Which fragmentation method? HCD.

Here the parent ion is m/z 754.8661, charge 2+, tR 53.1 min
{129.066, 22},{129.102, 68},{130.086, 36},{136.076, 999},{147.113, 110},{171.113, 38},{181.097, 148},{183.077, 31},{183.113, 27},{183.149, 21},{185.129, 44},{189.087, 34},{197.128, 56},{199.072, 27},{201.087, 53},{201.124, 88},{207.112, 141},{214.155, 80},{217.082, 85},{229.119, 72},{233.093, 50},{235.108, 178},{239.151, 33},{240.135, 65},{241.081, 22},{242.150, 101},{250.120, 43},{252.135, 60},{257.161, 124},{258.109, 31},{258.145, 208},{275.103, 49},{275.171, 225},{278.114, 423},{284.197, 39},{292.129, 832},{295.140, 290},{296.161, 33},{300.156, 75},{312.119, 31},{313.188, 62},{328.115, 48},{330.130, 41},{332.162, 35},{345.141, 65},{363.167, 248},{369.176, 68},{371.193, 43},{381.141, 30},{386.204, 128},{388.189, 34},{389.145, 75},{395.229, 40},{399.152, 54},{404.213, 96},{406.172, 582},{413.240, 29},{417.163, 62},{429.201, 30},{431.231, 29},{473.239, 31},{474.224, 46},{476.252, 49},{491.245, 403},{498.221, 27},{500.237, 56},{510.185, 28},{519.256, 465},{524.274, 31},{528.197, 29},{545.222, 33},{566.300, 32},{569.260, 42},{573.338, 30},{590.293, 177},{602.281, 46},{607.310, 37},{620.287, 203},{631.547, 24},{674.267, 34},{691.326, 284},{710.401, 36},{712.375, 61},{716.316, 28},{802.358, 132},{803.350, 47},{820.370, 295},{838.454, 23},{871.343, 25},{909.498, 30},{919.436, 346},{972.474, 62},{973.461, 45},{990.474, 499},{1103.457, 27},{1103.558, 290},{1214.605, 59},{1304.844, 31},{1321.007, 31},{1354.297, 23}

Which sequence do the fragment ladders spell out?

Precursor: m/z 754.8661; charge: 2+; neutral mass: 1507.718 Da.

y-ion ladder, read starting at the C-terminus, from H2O plus a proton (19.018):
y1 147.113: +128.095 = K
y2 275.171: +128.058 = Q
y3 404.213: +129.042 = E
y4 491.245: +87.032 = S
y5 620.287: +129.042 = E
y6 691.326: +71.039 = A
y7 820.370: +129.044 = E
y8 919.436: +99.066 = V
y9 990.474: +71.038 = A
y10 1103.558: +113.084 = L/I
Remaining mass between the last y ion and MH+: 405.17 = a stretch that the mass alone does not identify

Beginning at a proton (1.007), read the b ions from the N-terminus:
b2 278.114: +277.107 = a gap that fits N + Y (order open)
b3 406.172: +128.058 = Q
b4 519.256: +113.084 = L/I
b5 590.293: +71.037 = A

So far the sequence reads [277.107]QLAVEAESEQK, with masses in place of the unread parts. L stands for leucine or isoleucine, which have the same mass.

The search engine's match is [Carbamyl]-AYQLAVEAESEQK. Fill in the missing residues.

277.107 Da is [Carbamyl]-AY, whose residues add up to 277.106.
Total: 1507.715 Da calculated, 1507.718 Da from the precursor.

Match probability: 0.99
Annotated peaks: 147.113 -> y1; 275.171 -> y2; 404.213 -> y3; 491.245 -> y4; 620.287 -> y5; 691.326 -> y6; 820.370 -> y7; 919.436 -> y8; 990.474 -> y9; 1103.558 -> y10; 278.114 -> b2; 406.172 -> b3; 519.256 -> b4; 590.293 -> b5; 129.102 -> y1-H2O; 130.086 -> y1-NH3; 257.161 -> y2-H2O; 258.145 -> y2-NH3; 386.204 -> y3-H2O; 473.239 -> y4-H2O; 474.224 -> y4-NH3; 602.281 -> y5-H2O; 802.358 -> y7-H2O; 607.310 -> y11-H2O(2+); 389.145 -> b3-NH3; 250.120 -> a2; 171.113 -> internal AV; 183.077 -> internal EA-H2O; 185.129 -> internal LA; 189.087 -> internal ES-CO; 199.072 -> internal ES-H2O; 201.087 -> internal EA; 201.124 -> internal VE-CO; 214.155 -> internal QL-CO; 217.082 -> internal ES; 229.119 -> internal VE; 242.150 -> internal QL; 258.109 -> internal EQ; 284.197 -> internal LAV; 292.129 -> internal YQ; 300.156 -> internal AVE; 312.119 -> internal EAE-H2O; 313.188 -> internal QLA; 330.130 -> internal EAE; 345.141 -> internal SEQ; 371.193 -> internal AVEA; 413.240 -> internal LAVE; 417.163 -> internal EAES; 429.201 -> internal VEAE; 476.252 -> internal YQLA; 136.076 -> imm Y